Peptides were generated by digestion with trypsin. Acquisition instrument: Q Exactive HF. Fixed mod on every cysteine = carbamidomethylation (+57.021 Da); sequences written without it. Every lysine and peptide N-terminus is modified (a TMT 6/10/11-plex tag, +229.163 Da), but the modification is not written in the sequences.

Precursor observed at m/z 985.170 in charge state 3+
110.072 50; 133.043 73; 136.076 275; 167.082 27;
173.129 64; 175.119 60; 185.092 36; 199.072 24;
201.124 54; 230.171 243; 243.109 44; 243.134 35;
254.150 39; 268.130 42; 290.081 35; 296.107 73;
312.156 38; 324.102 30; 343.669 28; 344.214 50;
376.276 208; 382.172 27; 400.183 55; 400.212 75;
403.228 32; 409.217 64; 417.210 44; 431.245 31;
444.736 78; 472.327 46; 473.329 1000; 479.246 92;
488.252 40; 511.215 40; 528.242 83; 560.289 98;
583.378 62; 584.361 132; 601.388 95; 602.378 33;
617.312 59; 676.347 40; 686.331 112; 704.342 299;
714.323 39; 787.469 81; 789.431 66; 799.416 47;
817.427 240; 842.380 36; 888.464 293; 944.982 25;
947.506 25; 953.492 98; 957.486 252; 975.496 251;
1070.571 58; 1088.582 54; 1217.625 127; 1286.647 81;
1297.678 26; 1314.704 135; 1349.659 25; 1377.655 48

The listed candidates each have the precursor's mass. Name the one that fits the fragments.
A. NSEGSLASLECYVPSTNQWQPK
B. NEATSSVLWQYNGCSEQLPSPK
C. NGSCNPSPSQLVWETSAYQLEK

Answer: A

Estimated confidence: confident
Peak annotations: y2 473.329, b5 704.342, b7 888.464, imm Y 136.076, b8-H2O 957.486, b8 975.496, intact tag 230.171, b6 817.427, y1 376.276, y9 1314.704, y3-NH3 584.361, b10 1217.625, b5-H2O 686.331, b3 560.289, y3 601.388, int(PSTNQ) 528.242, y4 787.469, imm C(cam) 133.043, int(CY-CO) 296.107, a6 789.431, int(SL-CO) 173.129, y3-H2O 583.378, b4 617.312, b9-H2O 1070.571, int(PSTN) 400.183, b9 1088.582, int(SL) 201.124, b1 344.214, b11 1377.655, b6-H2O 799.416, int(NQ) 243.109, a5 676.347, int(PSTNQW) 714.323, int(PS) 185.092, int(EC) 290.081, int(LE) 243.134, b2 431.245, int(CY) 324.102, int(PS-H2O) 167.082, y9-NH3 1297.678, a8 947.506, a11 1349.659